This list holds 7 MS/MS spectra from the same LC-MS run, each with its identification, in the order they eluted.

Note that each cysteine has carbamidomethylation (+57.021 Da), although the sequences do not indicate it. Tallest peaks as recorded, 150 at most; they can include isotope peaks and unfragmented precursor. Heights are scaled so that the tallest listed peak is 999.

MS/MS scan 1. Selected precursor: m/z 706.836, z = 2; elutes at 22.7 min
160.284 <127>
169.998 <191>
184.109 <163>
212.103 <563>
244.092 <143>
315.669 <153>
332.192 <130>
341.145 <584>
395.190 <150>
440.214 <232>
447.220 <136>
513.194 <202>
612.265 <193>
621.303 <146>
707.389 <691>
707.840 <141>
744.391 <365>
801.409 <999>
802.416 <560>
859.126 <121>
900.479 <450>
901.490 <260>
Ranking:
* GDPNEVGPSLDNAK: 0.90
PTMs: none | Elemental formula: C58H93N17O24 | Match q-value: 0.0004
Interpreted peaks:
* 184.109 = int. PN-28
* 212.103 = int. PN
* 244.092 = int. NE
* 332.192 = y3
* 341.145 = int. PNE
* 440.214 = int. PNEV
* 447.220 = y4
* 513.194 = b5
* 612.265 = b6
* 744.391 = y7
* 801.409 = y8
* 802.416 = y8 M+1
* 900.479 = y9
* 901.490 = y9 M+1

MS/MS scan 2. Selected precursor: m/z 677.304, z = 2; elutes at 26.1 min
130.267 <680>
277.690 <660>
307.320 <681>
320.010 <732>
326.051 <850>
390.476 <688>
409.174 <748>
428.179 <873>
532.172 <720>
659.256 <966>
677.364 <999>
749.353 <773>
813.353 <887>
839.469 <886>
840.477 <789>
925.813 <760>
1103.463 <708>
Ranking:
* DPSQLGM(+15.99)SIDM(+15.99)K: 0.90
PTMs: oxidation on M7 and oxidation on M11 | Elemental formula: C54H92N14O22S2 | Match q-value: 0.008
Interpreted peaks:
* 409.174 = y3
* 428.179 = b4
* 749.353 = y7-64
* 813.353 = y7

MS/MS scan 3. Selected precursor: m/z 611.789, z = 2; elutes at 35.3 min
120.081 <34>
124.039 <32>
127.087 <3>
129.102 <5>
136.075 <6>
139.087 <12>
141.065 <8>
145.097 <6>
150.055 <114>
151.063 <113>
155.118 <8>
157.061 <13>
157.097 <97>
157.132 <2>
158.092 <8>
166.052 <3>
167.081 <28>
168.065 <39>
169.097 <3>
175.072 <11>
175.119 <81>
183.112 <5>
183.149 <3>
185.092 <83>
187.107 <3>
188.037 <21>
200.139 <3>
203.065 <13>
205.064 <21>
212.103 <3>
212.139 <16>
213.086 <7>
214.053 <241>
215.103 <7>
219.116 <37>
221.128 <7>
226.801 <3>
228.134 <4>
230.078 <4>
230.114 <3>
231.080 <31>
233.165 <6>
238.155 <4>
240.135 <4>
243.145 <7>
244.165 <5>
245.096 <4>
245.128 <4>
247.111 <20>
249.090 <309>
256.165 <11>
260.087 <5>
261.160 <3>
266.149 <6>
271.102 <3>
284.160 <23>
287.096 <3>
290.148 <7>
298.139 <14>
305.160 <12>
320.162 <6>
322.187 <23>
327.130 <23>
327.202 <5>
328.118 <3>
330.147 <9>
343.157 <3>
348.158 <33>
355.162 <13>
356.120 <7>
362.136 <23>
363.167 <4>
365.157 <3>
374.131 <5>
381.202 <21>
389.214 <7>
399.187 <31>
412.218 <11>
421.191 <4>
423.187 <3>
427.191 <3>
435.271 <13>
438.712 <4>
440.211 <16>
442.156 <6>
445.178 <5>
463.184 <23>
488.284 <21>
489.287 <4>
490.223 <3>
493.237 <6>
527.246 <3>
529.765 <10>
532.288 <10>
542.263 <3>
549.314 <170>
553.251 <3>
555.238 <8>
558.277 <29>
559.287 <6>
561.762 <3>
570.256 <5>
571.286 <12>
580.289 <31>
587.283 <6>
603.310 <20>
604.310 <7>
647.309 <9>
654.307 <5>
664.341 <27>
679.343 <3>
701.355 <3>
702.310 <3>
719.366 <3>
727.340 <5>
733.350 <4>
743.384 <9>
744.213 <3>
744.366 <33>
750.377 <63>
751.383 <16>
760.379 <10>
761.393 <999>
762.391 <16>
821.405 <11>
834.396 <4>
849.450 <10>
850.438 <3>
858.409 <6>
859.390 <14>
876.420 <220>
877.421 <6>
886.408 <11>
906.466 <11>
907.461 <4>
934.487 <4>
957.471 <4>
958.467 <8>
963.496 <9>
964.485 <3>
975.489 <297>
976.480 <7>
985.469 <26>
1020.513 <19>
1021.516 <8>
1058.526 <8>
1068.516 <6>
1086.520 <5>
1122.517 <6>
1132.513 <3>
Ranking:
* SDGGGVFDVVDR: 0.90
PTMs: none | Elemental formula: C51H79N15O20 | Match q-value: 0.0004
Interpreted peaks:
* 120.081 = imm F
* 158.092 = y1-17
* 175.072 = a2
* 175.119 = y1
* 203.065 = b2
* 260.087 = b3
* 290.148 = y2
* 356.120 = b5-18
* 374.131 = b5
* 389.214 = y3
* 488.284 = y4
* 489.287 = y4 M+1
* 603.310 = y5
* 604.310 = y5 M+1
* 733.350 = y6-17
* 750.377 = y6
* 751.383 = y6 M+1
* 849.450 = y7
* 906.466 = y8
* 963.496 = y9
* 1020.513 = y10
* 1021.516 = y10 M+1
Apparently also in the isolation window: TM(+15.99)VDPDNLFR/2 at m/z 612.29, with b2 249.090, y2 322.187, b3 348.158, y3 435.271, b4 463.184, y4 549.314, y5 664.341, y6 761.393, y7 876.420, y8 975.489, y9 1122.517

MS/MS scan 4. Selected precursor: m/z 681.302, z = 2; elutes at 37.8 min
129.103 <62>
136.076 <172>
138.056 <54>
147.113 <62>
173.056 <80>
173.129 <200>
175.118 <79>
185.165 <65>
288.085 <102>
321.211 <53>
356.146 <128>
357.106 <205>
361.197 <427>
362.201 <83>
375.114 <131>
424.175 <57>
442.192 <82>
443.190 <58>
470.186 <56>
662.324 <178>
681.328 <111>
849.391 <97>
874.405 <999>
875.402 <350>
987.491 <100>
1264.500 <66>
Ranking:
* DGDSLPDSVDWR: 0.99
PTMs: none | Elemental formula: C57H84N16O23 | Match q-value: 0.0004
Interpreted peaks:
* 173.056 = b2
* 175.118 = y1
* 288.085 = b3
* 357.106 = b4-18
* 361.197 = y2
* 362.201 = y2 M+1
* 375.114 = b4
* 470.186 = b5-18
* 662.324 = y5
* 874.405 = y7
* 875.402 = y7 M+1
* 987.491 = y8

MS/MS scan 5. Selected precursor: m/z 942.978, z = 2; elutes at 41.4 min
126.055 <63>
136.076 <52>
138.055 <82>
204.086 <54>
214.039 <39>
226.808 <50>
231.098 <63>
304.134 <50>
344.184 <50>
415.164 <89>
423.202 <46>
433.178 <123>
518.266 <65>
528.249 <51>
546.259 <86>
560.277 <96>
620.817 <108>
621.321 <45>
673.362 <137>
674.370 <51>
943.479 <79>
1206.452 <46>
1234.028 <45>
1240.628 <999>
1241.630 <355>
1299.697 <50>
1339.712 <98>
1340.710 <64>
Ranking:
* AMTEIVPGLQGDIPSNSR: 0.90
PTMs: none | Elemental formula: C79H133N23O28S | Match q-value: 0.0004
Interpreted peaks:
* 231.098 = int. TE
* 304.134 = b3
* 344.184 = int. TEI
* 415.164 = b4-18
* 433.178 = b4
* 518.266 = a5
* 528.249 = b5-18
* 546.259 = b5
* 560.277 = y5
* 620.817 = y12^2
* 621.321 = y12^2 M+1
* 673.362 = y6
* 674.370 = y6 M+1
* 1240.628 = y12
* 1241.630 = y12 M+1
* 1339.712 = y13
* 1340.710 = y13 M+1

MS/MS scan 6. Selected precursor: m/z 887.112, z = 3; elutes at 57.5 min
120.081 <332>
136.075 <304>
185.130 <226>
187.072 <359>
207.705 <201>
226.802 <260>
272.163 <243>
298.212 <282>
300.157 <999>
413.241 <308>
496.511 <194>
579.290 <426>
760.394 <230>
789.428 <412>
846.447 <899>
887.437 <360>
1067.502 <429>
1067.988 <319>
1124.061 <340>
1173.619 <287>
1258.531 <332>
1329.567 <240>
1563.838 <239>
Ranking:
* DAIILGSQDYSHWDVIGPLPSYGR: 0.90
PTMs: none | Elemental formula: C121H179N31O37 | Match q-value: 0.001
Interpreted peaks:
* 136.075 = imm Y
* 185.130 = int. AI
* 187.072 = b2
* 272.163 = a3
* 298.212 = int. AII
* 300.157 = b3
* 413.241 = b4
* 579.290 = y5
* 789.428 = y7
* 846.447 = y8
* 1067.502 = y19^2
* 1124.061 = y20^2
* 1173.619 = y11

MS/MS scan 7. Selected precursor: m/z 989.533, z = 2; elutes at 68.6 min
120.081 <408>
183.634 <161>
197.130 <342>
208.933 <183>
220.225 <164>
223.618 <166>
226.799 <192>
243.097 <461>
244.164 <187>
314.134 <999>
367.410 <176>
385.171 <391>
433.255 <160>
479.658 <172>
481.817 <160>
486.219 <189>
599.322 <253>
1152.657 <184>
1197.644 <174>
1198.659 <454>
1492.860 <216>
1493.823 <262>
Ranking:
* (+42.01)-AEAATPVVPSVELLEWPK: 0.90
PTMs: acetylation on the N-terminus | Elemental formula: C92H144N20O28 | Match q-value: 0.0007
Interpreted peaks:
* 197.130 = int. PV
* 243.097 = b2
* 244.164 = y2
* 314.134 = b3
* 385.171 = b4
* 486.219 = b5
* 599.322 = y10^2
* 1197.644 = y10
* 1492.860 = y13

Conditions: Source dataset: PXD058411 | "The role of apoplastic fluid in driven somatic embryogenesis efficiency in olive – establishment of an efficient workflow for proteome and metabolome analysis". The biological material was derived from Olea europaea subsp. europaea. Recorded for this sample: strain: cultivar Galega vulgar, embryogenic line; material: conditioned culture medium (secretome). Proteolysis was carried out with trypsin. MS instrument: Orbitrap Exploris 240.